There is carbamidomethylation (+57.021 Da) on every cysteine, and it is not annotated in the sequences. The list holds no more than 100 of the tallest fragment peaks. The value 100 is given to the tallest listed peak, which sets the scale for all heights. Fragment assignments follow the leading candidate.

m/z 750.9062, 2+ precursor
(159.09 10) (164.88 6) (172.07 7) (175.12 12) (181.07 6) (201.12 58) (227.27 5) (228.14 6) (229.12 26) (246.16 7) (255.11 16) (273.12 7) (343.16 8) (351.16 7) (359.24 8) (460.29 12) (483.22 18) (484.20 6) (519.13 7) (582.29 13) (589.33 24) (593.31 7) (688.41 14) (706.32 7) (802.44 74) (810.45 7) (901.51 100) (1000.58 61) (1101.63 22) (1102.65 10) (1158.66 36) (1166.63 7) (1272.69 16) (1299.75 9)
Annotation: 175.12 = y1; 246.16 = y2; 359.24 = y3; 460.29 = y4; 589.33 = y5; 688.41 = y6; 802.44 = y7; 901.51 = y8; 1000.58 = y9; 1101.63 = y10; 1158.66 = y11; 1272.69 = y12; 229.12 = b2; 343.16 = b3; 483.22 = b5-H2O; 484.20 = b5-NH3; 582.29 = b6-H2O; 201.12 = a2; 172.07 = NG internal; 228.14 = LN internal; 255.11 = NGT-H2O internal; 273.12 = NGT internal
Candidate peptides:
1) DLNGTVVNVETIAR (very strong)
Calculated monoisotopic mass: 1499.7944 Da; Mass error: +2.3 ppm; Intensity explained: 86%; Protein's organism: Ramazzottius varieornatus

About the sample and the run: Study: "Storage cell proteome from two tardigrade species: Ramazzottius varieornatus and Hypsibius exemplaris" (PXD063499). The study covers Ramazzottius varieornatus and Hypsibius exemplaris. Peptides were generated by digestion with trypsin. Setup: Orbitrap Exploris 480, HCD.